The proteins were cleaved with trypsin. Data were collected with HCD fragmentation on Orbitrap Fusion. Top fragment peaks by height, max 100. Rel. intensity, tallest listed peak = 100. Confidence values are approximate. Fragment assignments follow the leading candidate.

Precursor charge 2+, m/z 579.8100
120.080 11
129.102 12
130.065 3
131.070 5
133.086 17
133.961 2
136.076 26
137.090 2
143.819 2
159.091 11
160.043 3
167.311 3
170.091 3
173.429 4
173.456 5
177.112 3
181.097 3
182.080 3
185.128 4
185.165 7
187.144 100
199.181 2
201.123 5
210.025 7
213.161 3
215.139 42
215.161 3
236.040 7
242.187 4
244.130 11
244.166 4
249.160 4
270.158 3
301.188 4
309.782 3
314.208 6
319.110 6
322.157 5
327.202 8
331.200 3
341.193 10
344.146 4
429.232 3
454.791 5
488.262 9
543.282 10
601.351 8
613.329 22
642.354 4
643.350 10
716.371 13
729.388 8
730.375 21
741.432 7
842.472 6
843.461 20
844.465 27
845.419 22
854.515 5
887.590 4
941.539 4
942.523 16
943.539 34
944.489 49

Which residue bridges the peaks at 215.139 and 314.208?
Delta = 99.069; match: valine (V) (residue mass 99.068).

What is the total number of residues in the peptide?
The peptide has 10 residues.

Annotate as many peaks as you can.
y_2 = 270.158 | y_3 = 341.193 | y_4 = 488.262 | y_5 = 601.351 | y_6 = 716.371 | y_7 = 845.419 | y_8 = 944.489 | b_2 = 215.139 | b_3 = 314.208 | a_2 = 187.144 | internal LV-CO = 185.165 | internal LV = 213.161 | internal VED = 344.146 | immonium F = 120.080

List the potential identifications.
TLVEDLFADK[Label:13C(6)15N(2)]
Certainty: secure, 99%

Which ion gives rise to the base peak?
The peak at m/z 187.144 is the ion a_2, which here means the first 2 residues (TL), charge 1+, minus CO.

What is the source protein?
U5 small nuclear ribonucleoprotein 200 kDa helicase (SNRNP200, O75643), residues 795 to 804.

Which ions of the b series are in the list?
b2 and b3.

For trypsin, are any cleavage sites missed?
Count: 0.